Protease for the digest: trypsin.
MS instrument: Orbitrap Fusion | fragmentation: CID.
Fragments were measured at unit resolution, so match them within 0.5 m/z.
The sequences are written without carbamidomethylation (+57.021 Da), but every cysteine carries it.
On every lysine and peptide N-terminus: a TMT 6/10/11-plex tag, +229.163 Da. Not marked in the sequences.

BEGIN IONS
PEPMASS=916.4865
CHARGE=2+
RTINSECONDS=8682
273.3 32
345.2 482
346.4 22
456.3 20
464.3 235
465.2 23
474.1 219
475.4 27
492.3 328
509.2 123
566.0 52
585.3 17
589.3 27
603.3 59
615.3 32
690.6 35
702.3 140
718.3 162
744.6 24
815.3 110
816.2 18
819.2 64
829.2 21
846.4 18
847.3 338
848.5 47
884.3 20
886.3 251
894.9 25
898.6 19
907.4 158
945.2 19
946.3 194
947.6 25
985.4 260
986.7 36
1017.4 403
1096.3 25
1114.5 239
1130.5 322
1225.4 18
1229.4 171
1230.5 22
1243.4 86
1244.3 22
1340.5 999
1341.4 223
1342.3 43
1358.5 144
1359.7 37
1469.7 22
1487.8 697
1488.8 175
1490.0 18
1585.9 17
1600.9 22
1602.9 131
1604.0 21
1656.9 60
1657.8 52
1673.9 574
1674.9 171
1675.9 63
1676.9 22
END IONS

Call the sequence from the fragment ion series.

The precursor has m/z 916.4865 and charge 2+, which gives a neutral mass of 1830.958 Da.

Start at 19.018 (water plus a proton) and follow the y series from the C-terminus:
y 603.3: +584.3 = unidentified residues
y 702.3: +99.0 = V
y 815.3: +113.0 = L/I
y 886.3: +71.0 = A
y 985.4: +99.1 = V
y 1114.5: +129.1 = E
y 1243.4: +128.9 = E
y 1340.5: +97.1 = P
y 1487.8: +147.3 = F
Delta mass, final y ion to intact peptide (MH+): 344.2 = D with the terminal +229.16

Series: b; read from: N-terminus; start: a proton (1.007):
b2 492.3: +491.3 = a gap (could be D + F, or D + M(+15.99), or M + M, or V + Y, after taking off the terminal +229.16, in either order)
b3 589.3: +97.0 = P
b4 718.3: +129.0 = E
b5 847.3: +129.0 = E
b6 946.3: +99.0 = V
b7 1017.4: +71.1 = A
b8 1130.5: +113.1 = L/I
b9 1229.4: +98.9 = V
b10 1358.5: +129.1 = E
b12 1600.9: +242.4 = a gap (could be E + L/I, or N + Q, in either order)
Mass difference, last b ion to MH+ minus H2O: 213.1 = a gap (could be G + R, or N + V, in either order)

Reading, N- to C-terminus: DFPEEVALVE(242.4 Da)(213.1 Da) (unresolved stretches are given as masses). L stands for leucine or isoleucine, which have the same mass.

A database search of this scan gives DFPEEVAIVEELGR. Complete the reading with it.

EL weighs 242.127, for the gap of 242.4.
GR weighs 213.123, for the gap of 213.1.
The peptide's calculated mass is 1830.957 Da.

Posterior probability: 0.99
Annotation: y3 or b1 = 345.2, y4-H2O = 456.3, a2 = 464.3, y4 or b2-H2O = 474.1, b2 = 492.3, y5-H2O = 585.3, b3 = 589.3, y5 = 603.3, y6 = 702.3, b4 = 718.3, y7 = 815.3, y7 iso1 = 816.2, a5 = 819.2, b5-H2O = 829.2, b5 = 847.3, y8 = 886.3, precursor-H2O^2 = 907.4, b6 = 946.3, y9 = 985.4, b7 = 1017.4, y10 = 1114.5, b8 = 1130.5, y11-H2O = 1225.4, b9 = 1229.4, b9 iso1 = 1230.5, y11 = 1243.4, y11 iso1 = 1244.3, y12 = 1340.5, y12 iso1 = 1341.4, b10 = 1358.5, b10 iso1 = 1359.7, y13 = 1487.8, y13 iso1 = 1488.8, b12 = 1600.9